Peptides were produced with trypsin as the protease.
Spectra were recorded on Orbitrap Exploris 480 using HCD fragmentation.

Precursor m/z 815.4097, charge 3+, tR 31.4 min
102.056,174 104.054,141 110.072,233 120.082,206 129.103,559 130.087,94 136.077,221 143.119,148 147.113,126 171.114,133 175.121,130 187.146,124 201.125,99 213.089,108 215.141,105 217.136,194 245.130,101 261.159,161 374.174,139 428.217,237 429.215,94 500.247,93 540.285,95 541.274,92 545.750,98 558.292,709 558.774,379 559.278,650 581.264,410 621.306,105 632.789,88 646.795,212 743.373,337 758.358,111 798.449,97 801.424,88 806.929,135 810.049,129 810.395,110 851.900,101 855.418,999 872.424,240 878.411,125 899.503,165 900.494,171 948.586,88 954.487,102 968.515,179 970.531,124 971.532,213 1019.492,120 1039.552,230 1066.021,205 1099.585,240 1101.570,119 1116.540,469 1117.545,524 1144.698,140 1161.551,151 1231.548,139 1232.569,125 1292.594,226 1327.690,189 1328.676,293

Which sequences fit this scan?
#1 QDLRDSYPDAMLALPHSEMVR (probable, 90%)

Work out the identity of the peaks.
102.056 = imm E | 104.054 = imm M | 110.072 = imm H | 136.077 = imm Y | 175.121 = y1 | 428.217 = y7^2 | 545.750 = b9^2 | 581.264 = b10^2 | 621.306 = y5 | 646.795 = b11^2 | 758.358 = y6 | 855.418 = y7 | 878.411 = b7 | 968.515 = y8 | 1039.552 = y9 | 1161.551 = b10 | 1292.594 = b11
Probably co-isolated: LKSAELADAAELDPFEGQPAENK, charge 3, m/z 815.08; its peaks: 147.113 = y1 | 261.159 = y2 | 558.292 = y5 | 743.373 = y7 | 872.424 = y8 | 970.531 = b10 | 1019.492 = y9 | 1116.540 = y10 | 1327.690 = b13